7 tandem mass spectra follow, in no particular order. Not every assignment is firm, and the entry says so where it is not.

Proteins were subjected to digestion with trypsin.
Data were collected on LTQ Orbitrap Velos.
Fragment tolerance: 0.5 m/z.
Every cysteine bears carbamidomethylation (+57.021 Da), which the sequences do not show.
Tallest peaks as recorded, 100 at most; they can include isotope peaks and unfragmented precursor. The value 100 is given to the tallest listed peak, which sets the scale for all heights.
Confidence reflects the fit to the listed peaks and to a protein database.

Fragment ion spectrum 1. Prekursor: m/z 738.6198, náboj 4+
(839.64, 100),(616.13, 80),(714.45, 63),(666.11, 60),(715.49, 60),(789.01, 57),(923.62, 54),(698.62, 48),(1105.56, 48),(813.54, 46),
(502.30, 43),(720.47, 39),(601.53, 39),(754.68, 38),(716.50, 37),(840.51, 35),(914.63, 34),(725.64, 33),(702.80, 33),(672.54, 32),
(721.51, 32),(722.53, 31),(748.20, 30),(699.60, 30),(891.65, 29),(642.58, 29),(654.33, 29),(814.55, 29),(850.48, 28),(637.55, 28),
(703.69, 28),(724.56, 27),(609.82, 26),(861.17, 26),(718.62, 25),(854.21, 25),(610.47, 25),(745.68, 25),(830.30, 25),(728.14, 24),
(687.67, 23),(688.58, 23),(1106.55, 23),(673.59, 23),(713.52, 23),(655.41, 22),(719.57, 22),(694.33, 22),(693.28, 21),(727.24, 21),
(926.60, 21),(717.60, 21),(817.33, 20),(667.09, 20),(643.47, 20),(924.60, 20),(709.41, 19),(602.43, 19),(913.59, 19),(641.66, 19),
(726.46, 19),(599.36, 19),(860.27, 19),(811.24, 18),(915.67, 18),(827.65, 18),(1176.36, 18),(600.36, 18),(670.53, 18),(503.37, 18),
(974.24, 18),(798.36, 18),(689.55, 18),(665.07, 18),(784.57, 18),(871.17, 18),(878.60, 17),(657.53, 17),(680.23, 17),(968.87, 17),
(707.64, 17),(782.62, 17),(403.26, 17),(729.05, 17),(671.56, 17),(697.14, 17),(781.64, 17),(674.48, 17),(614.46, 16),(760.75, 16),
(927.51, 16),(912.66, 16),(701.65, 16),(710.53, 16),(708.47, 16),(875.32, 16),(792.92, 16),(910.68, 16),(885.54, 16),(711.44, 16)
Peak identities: y3 +LDR 403.26 | y4 +V 502.30 | y5 +V 601.53 | y11++ 666.11 | y13++ +DM 789.01 | y14++ +T 839.64 | y16++ +PA 923.62 | b6 672.54 | b10 1105.56 | y4 isotope 503.37 | y5 isotope 602.43 | b10 isotope 1106.55
Likeliest peptide: FLLANLN(deam)GFNPATDMVKPEEM(ox)VVLDR as its M+1 isotope
Conf.: 65%
Runners-up: FLLANLNGFN(deam)PATDMVKPEEM(ox)VVLDR as its M+1 isotope - 20%; FLLAN(deam)LNGFNPATDMVKPEEM(ox)VVLDR as its M+1 isotope - 5%

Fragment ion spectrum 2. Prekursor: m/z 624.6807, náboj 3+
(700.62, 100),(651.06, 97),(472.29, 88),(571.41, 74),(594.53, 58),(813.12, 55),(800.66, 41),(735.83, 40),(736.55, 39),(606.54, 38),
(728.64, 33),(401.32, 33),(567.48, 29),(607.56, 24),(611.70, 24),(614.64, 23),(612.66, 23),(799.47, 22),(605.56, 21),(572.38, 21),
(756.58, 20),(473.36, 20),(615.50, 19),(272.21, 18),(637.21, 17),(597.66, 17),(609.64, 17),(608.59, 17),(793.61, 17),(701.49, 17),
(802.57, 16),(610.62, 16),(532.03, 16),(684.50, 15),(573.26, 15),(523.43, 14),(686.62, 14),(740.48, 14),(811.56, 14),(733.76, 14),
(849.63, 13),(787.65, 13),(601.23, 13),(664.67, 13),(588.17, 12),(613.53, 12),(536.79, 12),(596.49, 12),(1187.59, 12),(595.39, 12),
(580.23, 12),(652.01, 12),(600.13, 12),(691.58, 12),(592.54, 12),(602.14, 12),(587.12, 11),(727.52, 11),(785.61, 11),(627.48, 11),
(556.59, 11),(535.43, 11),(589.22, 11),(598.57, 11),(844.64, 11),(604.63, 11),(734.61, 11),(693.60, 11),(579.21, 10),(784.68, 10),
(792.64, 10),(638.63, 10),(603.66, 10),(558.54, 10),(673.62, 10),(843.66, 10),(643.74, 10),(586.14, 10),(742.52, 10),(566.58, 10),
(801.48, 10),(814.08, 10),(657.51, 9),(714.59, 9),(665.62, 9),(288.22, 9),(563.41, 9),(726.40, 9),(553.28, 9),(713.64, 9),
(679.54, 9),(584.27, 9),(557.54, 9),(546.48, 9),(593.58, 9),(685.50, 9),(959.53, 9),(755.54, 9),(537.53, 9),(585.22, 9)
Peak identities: y2 +PR 272.21 | y3 +E 401.32 | y4 +A 472.29 | y5 +V 571.41 | y6 +I 684.50 | y7 +D 799.47 | y14++ 756.58 | y15++ +L 813.12 | b9 959.53 | b10++ +L 536.79 | b11 +D 1187.59 | b11++ 594.53 | b12++ +I 651.06 | b13++ +V 700.62 | b14++ +A 735.83 | b15++ +E 800.66 | y4 isotope 473.36 | y5 isotope 572.38 | y6 isotope 685.50
Likeliest peptide: FVLGEKGEVLDIVAEPR as its M+1 isotope
Conf.: 99%
Runners-up: nothing close

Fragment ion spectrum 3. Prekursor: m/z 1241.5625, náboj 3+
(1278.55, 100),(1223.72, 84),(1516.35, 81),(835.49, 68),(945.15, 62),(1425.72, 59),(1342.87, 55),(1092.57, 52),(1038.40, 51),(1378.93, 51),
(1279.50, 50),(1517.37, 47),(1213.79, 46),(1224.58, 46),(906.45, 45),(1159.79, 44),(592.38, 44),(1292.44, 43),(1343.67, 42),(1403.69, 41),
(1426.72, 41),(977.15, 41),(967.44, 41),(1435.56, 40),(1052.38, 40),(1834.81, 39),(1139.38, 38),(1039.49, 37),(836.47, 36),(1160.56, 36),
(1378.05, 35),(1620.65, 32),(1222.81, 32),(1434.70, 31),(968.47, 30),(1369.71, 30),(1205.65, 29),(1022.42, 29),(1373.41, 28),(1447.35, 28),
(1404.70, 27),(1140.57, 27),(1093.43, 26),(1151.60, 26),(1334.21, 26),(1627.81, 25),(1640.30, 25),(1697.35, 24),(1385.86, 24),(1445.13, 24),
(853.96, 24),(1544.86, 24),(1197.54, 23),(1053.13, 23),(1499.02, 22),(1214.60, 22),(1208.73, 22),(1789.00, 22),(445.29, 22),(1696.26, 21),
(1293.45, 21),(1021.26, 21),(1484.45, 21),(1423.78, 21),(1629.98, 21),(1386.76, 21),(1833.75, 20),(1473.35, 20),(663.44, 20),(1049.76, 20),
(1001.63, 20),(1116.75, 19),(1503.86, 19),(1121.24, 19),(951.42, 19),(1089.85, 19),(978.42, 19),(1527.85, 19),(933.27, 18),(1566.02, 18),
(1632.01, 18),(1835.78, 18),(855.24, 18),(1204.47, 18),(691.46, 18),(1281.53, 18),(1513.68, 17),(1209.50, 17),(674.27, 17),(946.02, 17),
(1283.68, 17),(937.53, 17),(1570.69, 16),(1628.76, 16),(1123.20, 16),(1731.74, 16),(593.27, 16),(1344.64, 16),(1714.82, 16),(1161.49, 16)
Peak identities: y4 445.29 | y5 +F 592.38 | y6 +A 663.44 | y8 +GD 835.49 | y9 +A 906.45 | y11 +DA 1092.57 | y13 +GE 1278.55 | y14 +F 1425.72 | y16 +TT 1627.81 | y18++ +NM(ox) 945.15 | y19++ +L 1001.63 | y20++ +T 1052.38 | y21++ +E 1116.75 | y24++ +TYS 1292.44 | y25++ +T 1342.87 | y26++ +A 1378.05 | y27++ +L 1434.70 | y28++ +Y 1516.35 | b7 855.24 | b14 1620.65 | b16 +TL 1834.81 | b27++ 1473.35 | b31++ 1696.26 | b32++ +A 1731.74 | b33++ +N 1789.00 | b6-H2O 674.27 | b8-NH3 951.42 | y5 isotope 593.27 | y8 isotope 836.47 | y11 isotope 1093.43 | y13 isotope 1279.50 | y14 isotope 1426.72 | y16 isotope 1628.76 | b16 isotope 1835.78
Likeliest peptide: YDANN(deam)IYLATTYSETLNM(ox)TTFGEDAAGDAFIANK
Conf.: 45%
Runners-up: YDAN(deam)NIYLATTYSETLNM(ox)TTFGEDAAGDAFIANK - 40%
The fragments leave the site open.

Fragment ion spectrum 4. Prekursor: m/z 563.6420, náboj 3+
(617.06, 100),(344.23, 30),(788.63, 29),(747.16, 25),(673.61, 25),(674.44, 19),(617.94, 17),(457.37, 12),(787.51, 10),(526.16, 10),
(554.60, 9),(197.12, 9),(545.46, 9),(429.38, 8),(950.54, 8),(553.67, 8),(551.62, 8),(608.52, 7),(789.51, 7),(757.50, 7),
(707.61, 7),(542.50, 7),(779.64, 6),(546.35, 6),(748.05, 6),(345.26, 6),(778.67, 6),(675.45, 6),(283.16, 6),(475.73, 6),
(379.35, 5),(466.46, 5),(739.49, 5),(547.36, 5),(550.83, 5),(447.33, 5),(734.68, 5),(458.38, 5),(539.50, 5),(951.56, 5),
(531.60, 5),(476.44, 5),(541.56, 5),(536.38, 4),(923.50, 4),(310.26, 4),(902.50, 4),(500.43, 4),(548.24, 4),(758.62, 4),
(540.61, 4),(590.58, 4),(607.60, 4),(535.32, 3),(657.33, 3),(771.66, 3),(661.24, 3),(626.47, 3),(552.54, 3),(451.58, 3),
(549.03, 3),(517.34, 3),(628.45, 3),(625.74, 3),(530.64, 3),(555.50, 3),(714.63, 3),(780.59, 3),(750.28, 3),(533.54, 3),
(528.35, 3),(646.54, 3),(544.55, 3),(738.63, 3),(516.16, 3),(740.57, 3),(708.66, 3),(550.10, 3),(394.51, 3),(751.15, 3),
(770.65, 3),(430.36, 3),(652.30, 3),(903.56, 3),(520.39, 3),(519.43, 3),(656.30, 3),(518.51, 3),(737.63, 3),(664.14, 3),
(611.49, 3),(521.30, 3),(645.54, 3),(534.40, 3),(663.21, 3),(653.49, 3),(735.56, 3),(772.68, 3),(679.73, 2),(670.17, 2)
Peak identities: y2 +YK 310.26 | y3 +H 447.33 | y5 +NL 674.44 | y6 +I 787.51 | y7 +Y 950.54 | y10++ +PGQ 617.06 | y11++ +L 673.61 | y12++ +F 747.16 | b2 +(+26)-IG 197.12 | b3 +F 344.23 | b4 +L 457.37 | b6 +PG 611.49 | b7 +Q 739.49 | b8 +Y 902.50 | b4 isotope 458.38 | y5 isotope 675.45 | b7 isotope 740.57 | b8 isotope 903.56 | y7 isotope 951.56
Likeliest peptide: (+26)-IGFLPGQYINLHYK
Conf.: 85%
Runners-up: nothing close

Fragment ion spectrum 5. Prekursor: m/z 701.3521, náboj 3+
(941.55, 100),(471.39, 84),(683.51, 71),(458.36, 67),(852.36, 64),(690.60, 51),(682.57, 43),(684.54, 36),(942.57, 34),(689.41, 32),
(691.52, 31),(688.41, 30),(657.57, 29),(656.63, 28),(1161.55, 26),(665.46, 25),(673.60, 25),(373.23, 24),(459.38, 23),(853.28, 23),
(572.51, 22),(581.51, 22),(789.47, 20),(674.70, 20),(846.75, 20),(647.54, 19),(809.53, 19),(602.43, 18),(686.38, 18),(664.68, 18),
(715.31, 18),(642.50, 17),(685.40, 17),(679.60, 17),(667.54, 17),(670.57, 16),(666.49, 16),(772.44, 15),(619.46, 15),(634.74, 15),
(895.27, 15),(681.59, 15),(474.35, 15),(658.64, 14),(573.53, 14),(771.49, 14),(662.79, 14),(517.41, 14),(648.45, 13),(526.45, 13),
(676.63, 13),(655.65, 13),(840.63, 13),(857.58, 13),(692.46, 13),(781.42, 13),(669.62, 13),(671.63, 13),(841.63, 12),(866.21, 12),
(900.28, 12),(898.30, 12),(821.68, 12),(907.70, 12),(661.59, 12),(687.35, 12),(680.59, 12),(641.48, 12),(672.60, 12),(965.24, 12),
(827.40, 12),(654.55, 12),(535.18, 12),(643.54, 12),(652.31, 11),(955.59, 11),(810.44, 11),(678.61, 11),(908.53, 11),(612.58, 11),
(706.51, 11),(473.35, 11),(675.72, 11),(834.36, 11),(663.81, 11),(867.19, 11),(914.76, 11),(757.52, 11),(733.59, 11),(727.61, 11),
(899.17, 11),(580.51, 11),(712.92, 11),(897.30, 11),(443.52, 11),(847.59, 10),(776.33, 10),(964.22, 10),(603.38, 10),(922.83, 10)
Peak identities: y4 473.35 | y5 +E 602.43 | y6 +L 715.31 | y8 +PE 941.55 | y8++ 471.39 | y11++ +PFQ 657.57 | b5 688.41 | b6 +T 789.47 | b8++ +PF 517.41 | b9 +Q 1161.55 | b9++ 581.51 | y8 isotope 942.57
Likeliest peptide: QW(diox)IIDTPFQPELENAIR
Conf.: 80%
Runners-up: nothing close

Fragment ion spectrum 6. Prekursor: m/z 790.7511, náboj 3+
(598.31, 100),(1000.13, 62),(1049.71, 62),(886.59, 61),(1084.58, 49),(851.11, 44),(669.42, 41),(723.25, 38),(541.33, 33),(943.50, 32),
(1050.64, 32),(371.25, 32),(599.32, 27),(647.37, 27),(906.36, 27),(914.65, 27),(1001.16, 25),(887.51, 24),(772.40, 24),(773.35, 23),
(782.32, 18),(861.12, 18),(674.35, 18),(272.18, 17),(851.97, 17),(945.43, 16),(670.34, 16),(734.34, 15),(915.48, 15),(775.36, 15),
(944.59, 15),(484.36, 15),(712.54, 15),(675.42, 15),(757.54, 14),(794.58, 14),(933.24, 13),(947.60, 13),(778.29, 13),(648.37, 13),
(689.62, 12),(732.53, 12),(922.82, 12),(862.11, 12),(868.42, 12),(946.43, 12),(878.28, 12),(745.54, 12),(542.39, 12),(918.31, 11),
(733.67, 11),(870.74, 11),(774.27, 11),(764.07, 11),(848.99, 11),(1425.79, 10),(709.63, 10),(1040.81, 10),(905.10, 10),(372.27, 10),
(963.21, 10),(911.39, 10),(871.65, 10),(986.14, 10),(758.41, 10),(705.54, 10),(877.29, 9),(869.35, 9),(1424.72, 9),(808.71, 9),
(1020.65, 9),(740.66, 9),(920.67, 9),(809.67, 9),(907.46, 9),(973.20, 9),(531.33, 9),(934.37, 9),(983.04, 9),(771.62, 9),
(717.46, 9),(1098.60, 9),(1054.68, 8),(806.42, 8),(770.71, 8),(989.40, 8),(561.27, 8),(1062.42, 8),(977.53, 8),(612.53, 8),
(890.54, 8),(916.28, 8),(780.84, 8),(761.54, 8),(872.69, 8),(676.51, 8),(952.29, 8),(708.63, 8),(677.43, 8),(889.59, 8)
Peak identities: y2 +PR 272.18 | y3 +V 371.25 | y4 +I 484.36 | y5 +G 541.33 | y6 +G 598.31 | y7 +A 669.42 | y15++ 732.53 | y18++ +LTM 905.10 | y21++ +DLA 1054.68 | b6 561.27 | b7 +L 674.35 | b8 +T 775.36 | b9 +M 906.36 | b15 1424.72 | b16++ +Y 794.58 | b17++ +I 851.11 | b18++ +A 886.59 | b20++ +GG 943.50 | b21++ +I 1000.13 | b22++ +V 1049.71 | y11-NH3 1084.58 | b10-H2O or y9 945.43 | y3 isotope 372.27 | y5 isotope 542.39 | y6 isotope 599.32 | y7 isotope 670.34 | b9 isotope 907.46 | b15 isotope 1425.79
Likeliest peptide: FGGDLALTMGTFGGVYIAGGIVPR as its M+1 isotope
Conf.: 99%
Runners-up: nothing close

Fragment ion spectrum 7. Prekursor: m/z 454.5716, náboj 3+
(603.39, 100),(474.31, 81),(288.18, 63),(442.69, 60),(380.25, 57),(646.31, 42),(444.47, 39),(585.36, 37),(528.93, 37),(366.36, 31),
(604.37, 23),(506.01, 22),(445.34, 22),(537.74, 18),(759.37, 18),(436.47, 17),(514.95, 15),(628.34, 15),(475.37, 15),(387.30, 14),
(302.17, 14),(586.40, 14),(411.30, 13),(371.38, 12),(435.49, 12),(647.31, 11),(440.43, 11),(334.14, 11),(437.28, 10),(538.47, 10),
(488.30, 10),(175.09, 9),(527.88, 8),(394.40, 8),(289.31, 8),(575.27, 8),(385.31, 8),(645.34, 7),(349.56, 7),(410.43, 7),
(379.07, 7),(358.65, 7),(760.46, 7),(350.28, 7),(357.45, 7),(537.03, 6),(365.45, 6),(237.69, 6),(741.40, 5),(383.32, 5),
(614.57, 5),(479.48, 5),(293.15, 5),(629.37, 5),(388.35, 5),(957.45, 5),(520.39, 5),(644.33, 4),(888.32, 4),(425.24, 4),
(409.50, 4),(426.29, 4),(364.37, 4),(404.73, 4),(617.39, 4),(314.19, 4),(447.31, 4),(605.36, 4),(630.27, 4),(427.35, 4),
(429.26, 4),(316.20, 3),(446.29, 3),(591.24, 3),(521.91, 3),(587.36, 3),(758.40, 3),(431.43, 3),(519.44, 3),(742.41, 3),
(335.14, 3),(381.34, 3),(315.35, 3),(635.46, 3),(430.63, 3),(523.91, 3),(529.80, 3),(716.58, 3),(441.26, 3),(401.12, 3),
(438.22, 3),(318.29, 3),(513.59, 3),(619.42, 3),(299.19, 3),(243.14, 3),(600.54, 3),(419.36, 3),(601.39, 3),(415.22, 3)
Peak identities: y1 +R 175.09 | y2 +I 288.18 | y3 +V 387.30 | y4 +S 474.31 | y5 +E 603.39 | y5++ 302.17 | y7++ +AI 394.40 | y9++ +LQ 514.95 | b2 +DW(diox) 334.14 | b4 +LQ 575.27 | b5 +A 646.31 | b6 +I 759.37 | b6++ 380.25 | b7 +E 888.32 | b7++ 444.47 | b8++ +S 488.30 | b9++ +V 537.74 | y9-H2O++ 506.01 | b6-H2O++ 371.38 | b9-H2O++ 528.93 | b10-H2O++ 585.36 | y3 isotope 388.35 | y4 isotope 475.37 | y5 isotope 604.37 | b5 isotope 647.31 | b6 isotope 760.46
Likeliest peptide: DW(diox)LQAIESVIR
Conf.: 90%
Runners-up: nothing close